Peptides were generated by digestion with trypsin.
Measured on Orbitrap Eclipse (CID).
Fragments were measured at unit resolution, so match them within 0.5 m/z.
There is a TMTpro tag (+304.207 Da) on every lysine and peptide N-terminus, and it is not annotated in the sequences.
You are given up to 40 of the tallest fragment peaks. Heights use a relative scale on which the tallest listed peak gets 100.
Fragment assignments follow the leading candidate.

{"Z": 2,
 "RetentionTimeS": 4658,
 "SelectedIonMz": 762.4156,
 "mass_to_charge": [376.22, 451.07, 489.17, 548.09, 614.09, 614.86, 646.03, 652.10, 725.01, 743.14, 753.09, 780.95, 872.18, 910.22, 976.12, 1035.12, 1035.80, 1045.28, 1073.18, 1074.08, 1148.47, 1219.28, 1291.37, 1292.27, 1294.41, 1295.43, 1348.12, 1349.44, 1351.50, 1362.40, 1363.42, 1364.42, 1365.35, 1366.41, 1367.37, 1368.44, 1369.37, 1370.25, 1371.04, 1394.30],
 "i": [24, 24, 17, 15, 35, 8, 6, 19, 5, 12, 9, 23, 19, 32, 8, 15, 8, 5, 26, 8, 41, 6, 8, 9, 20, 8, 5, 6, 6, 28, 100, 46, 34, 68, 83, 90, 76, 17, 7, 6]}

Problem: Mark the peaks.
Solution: {"y6": 1148.47, "y2": 614.09, "b5": 910.22, "b6": 1073.18, "b1": 376.22, "y1": 451.07, "b4": 780.95, "y4": 872.18, "b3": 652.10, "b2": 489.17, "y5": 1035.12, "y3": 743.14, "precursor-H2O²⁺": 753.09, "b6 M+1": 1074.08, "a6": 1045.28, "y3-H2O": 725.01}

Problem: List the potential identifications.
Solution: ALM[Dioxidation]EEYK
Posterior probability: 90%

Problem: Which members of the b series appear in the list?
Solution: b1, b2, b3, b4, b5 and b6.

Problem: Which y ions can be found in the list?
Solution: y1, y2, y3, y4, y5 and y6.

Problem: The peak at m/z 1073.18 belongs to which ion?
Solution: Identity of m/z 1073.18: b6 - the first 6 residues (ALMEEY), charge 1+.